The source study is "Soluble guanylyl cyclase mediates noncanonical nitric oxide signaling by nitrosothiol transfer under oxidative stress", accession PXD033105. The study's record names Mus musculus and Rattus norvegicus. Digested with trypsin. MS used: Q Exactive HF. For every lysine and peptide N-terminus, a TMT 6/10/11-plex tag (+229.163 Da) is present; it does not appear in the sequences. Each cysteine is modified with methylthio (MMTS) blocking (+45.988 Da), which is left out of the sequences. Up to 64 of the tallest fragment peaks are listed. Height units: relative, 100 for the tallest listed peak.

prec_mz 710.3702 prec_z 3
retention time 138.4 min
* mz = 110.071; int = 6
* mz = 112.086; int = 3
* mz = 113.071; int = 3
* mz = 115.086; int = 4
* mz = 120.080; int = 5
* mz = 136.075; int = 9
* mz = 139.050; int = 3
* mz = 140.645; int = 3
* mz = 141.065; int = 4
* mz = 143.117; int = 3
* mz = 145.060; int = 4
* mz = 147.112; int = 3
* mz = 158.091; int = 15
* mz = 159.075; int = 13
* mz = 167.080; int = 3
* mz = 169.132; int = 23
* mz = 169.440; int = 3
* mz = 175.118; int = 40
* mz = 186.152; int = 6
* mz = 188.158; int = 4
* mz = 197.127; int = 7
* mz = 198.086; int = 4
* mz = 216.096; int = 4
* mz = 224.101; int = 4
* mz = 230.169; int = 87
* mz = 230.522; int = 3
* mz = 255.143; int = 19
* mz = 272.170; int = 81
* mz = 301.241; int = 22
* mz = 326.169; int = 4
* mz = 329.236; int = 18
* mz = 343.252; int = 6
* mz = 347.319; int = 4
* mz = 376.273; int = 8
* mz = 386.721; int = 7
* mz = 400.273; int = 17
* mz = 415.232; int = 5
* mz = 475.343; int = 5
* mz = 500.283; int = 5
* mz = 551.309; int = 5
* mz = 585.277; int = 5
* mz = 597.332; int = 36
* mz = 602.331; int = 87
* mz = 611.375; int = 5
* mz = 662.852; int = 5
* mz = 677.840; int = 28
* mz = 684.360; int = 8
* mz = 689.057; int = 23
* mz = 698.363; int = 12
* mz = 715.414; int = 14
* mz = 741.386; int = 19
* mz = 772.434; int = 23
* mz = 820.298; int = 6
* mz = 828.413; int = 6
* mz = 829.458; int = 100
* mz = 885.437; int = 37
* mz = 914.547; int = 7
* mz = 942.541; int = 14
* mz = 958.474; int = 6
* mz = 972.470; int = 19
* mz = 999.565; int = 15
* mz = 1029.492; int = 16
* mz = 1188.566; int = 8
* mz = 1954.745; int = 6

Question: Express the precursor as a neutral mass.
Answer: It comes to 2128.089 Da, via (m/z − 1.00728) × 3.

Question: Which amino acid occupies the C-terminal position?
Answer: That is arginine (R).

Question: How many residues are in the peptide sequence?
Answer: Peptide length = 21 residues.

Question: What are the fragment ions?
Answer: 175.118 = y1 +R; 272.170 = y2 +P; 500.283 = y4 +VE; 597.332 = y5 +P; 684.360 = y6 +S; 741.386 = y7 +G; 828.413 = y8 +S; 885.437 = y9 +G; 972.470 = y10 +S; 1029.492 = y11 +G; 329.236 = b1 +V; 400.273 = b2 +A; 602.331 = b4 +SD; 715.414 = b5 +L; 772.434 = b6 +G; 829.458 = b7 +G; 942.541 = b8 +L; 999.565 = b9 +G; 158.091 = y1-17; 255.143 = y2-17; 585.277 = y13-18(2+); 301.241 = a1; 914.547 = a8; 141.065 = internal AS-18; 145.060 = internal GS; 159.075 = internal AS; 169.132 = internal PV-28; 197.127 = internal PV; 198.086 = internal GTG-18; 216.096 = internal GTG; 326.169 = internal PVE; 112.086 = immonium R-17; 230.169 = tag ion

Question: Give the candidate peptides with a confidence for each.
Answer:
1. VASDLGGLGTGSGSGSPVEPR [99%]

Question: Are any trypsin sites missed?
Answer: Zero missed sites.

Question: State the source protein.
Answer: Multiple epidermal growth factor-like domains protein 8 (Megf8, Q9QYP0, Rattus norvegicus), residues 2488 to 2508.

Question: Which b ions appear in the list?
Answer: b1, b2, b4, b5, b6, b7, b8 and b9.